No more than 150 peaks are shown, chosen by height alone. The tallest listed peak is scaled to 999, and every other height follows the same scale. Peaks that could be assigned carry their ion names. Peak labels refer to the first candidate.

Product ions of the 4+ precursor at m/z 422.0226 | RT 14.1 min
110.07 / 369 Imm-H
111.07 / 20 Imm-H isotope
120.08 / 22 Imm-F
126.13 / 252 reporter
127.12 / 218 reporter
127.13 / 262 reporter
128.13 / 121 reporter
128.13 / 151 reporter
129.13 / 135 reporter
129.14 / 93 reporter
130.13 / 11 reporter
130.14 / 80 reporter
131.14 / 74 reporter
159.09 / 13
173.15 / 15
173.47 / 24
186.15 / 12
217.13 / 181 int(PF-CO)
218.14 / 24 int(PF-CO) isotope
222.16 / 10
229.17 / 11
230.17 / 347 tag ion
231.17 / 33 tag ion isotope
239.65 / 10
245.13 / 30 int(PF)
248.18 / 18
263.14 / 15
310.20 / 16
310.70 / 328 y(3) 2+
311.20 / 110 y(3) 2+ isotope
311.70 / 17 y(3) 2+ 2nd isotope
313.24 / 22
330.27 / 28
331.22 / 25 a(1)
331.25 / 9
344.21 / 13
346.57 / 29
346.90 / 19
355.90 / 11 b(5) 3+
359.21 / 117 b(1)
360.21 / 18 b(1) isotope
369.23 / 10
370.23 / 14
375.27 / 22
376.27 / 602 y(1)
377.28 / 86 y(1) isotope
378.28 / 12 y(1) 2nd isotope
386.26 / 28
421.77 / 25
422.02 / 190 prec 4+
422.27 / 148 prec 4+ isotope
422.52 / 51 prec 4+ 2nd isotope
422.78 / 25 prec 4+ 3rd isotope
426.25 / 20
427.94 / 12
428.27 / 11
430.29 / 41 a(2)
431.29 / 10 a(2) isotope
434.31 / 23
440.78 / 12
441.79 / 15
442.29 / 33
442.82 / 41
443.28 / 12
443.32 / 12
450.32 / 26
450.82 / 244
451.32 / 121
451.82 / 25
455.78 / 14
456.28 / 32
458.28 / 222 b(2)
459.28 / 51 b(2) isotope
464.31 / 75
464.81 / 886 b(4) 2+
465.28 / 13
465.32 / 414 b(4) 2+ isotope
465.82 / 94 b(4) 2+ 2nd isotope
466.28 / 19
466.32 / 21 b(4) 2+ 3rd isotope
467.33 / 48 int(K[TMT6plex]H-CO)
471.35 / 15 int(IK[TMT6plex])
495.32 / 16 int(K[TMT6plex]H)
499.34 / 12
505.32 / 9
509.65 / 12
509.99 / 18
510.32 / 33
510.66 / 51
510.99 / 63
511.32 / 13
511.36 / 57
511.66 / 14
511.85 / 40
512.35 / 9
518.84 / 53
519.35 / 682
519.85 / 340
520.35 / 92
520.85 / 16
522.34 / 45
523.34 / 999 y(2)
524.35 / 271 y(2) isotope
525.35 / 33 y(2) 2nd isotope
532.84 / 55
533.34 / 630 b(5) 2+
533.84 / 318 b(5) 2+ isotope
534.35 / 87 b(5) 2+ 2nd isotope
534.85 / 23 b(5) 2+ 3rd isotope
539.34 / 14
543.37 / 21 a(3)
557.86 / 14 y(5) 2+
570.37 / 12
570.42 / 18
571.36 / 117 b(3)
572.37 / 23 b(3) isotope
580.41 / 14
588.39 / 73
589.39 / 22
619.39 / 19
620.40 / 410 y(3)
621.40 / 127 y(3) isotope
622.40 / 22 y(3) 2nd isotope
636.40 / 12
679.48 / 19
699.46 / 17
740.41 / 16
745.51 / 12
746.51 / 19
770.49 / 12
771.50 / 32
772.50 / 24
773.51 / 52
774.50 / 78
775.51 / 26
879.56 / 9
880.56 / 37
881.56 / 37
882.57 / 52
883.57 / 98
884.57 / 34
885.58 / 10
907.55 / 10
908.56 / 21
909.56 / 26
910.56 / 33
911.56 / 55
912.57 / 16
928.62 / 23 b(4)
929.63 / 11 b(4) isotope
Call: [TMT6plex]-EVIK[TMT6plex]HPFK[TMT6plex] (very high)
Molecular formula: C72[13C]12H136N15[15N]3O17; Bond coverage: 7 of 7; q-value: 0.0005; Source protein: Integral membrane protein (CTHT_0071310, G0SFL8); Location: 34-41; Neutral mass: 1684.061 Da

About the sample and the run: The sample comes from Thermochaetoides thermophila. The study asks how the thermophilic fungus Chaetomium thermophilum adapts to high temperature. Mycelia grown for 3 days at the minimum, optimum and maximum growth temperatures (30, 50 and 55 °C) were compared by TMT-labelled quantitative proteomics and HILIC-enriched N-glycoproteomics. Conditions of this sample: strain: CGMCC 3.17990; material: mycelium; medium: CCM medium; time: 3 days growth; temperature: 30, 50 and 55 °C mixed in one TMT set; fraction: 2. The digesting enzyme was trypsin. For these measurements the instrument was Q Exactive Plus and fragmentation was done by HCD.